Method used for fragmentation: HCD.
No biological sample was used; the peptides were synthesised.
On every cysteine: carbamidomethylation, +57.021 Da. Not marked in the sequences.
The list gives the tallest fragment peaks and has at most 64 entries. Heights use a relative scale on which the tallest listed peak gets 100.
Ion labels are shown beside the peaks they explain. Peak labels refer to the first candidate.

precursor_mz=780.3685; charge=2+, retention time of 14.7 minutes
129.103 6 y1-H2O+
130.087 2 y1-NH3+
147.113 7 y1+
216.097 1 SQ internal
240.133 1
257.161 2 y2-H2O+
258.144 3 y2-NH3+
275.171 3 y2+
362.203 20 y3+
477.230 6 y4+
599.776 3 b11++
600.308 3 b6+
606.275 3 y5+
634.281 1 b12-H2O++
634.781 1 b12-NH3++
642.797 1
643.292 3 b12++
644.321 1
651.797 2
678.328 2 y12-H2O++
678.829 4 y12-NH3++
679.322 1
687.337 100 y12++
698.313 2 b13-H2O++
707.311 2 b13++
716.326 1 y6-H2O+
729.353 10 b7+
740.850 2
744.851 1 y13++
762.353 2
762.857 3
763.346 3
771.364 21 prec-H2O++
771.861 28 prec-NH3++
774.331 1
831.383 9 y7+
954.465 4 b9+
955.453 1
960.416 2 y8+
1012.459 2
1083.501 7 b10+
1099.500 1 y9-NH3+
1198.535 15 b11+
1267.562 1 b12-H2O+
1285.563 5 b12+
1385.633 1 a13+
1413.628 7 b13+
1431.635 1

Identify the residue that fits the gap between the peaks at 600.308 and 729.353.
Gap 129.045: glutamate (E), residue mass 129.043.

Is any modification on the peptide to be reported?
No, nothing to report.

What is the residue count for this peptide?
Peptide length = 14 residues.

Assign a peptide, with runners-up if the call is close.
{"ADSGLREPQEDSQK": "confident, 99%"}

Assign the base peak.
That peak, m/z 687.337, is y12++: the last 12 residues (SGLREPQEDSQK), charge 2+.

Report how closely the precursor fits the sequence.
The computed m/z is 780.3684; the error is therefore +0.1 ppm.

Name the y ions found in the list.
y1, y2, y3, y4, y5, y7, y8, y12 and y13.

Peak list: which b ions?
b6, b7, b9, b10, b11, b12 and b13.